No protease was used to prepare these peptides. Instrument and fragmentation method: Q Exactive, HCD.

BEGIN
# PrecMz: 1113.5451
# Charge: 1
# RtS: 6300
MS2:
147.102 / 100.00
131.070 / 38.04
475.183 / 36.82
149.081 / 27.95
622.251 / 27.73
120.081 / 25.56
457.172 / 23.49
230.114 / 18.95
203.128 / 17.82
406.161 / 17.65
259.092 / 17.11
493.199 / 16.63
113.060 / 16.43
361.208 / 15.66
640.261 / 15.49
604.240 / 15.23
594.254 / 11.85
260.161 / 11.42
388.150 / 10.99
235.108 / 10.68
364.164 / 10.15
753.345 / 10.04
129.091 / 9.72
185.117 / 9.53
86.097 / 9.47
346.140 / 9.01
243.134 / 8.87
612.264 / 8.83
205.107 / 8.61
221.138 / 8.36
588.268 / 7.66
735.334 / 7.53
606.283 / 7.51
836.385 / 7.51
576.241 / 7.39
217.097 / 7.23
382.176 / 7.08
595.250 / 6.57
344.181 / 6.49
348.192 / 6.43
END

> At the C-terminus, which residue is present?
It is leucine or isoleucine (L/I).

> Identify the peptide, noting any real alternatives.
EEFSFITQL, probability 99%

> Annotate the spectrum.
| m/z | ion |
|---|---|
| 260.16 | y2 |
| 361.21 | y3 |
| 259.09 | b2 |
| 406.16 | b3 |
| 640.26 | b5 |
| 753.35 | b6 |
| 475.18 | b4-H2O |
| 622.25 | b5-H2O |
| 735.33 | b6-H2O |
| 836.39 | b7-H2O |
| 612.26 | a5 |
| 348.19 | internal-SFI |
| 364.16 | internal-FSF-H2O |
| 382.18 | internal-FSF |
| 86.10 | immonium L/I |
| 120.08 | immonium F |

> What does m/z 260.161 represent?
That peak, m/z 260.161, is y2: the last 2 residues (QL), charge 1+.

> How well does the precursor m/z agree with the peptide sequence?
The calculated m/z is 1113.5463, so the error is -1.0 ppm.

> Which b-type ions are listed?
b2, b3, b5 and b6.